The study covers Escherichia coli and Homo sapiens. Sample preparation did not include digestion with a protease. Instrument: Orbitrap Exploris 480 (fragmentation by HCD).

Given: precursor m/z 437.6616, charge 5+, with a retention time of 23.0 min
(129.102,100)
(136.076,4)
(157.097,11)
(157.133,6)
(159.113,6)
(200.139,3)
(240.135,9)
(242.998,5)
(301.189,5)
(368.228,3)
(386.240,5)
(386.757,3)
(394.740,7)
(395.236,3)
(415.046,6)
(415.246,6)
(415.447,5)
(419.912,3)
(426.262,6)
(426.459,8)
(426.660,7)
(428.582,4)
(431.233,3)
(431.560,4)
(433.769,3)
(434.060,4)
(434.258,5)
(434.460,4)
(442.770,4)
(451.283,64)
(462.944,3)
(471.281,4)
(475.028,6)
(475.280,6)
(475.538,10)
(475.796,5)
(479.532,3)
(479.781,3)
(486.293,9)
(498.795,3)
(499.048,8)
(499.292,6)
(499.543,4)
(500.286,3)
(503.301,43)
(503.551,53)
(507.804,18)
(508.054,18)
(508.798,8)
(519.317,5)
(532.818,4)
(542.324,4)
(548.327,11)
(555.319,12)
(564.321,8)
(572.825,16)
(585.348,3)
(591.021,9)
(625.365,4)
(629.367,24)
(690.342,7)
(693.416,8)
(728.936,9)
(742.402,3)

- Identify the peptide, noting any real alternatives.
  * GVEKKSVAKLQDERTVRKI - near certain, 99%

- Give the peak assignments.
  * 386.757 = y6++
* 451.283 = y7++
* 301.189 = y7+++
* 508.798 = y8++
* 572.825 = y9++
* 419.912 = y10+++
* 693.416 = y11++
* 728.936 = y12++
* 486.293 = y12+++
* 519.317 = y13+++
* 548.327 = y14+++
* 591.021 = y15+++
* 157.097 = b2
* 542.324 = b5
* 629.367 = b6
* 428.582 = b12+++
* 200.139 = y3-NH3++
* 442.770 = y7-NH3++
* 500.286 = y8-NH3++
* 564.321 = y9-NH3++
* 129.102 = a2
* 434.060 = precursor-H2O^5
* 434.258 = precursor-NH3^5
* 368.228 = internal EKK-H2O
* 386.240 = internal EKK
* 434.460 = precursor-NH3^5 isotope

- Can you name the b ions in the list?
  b2, b5, b6 and b12.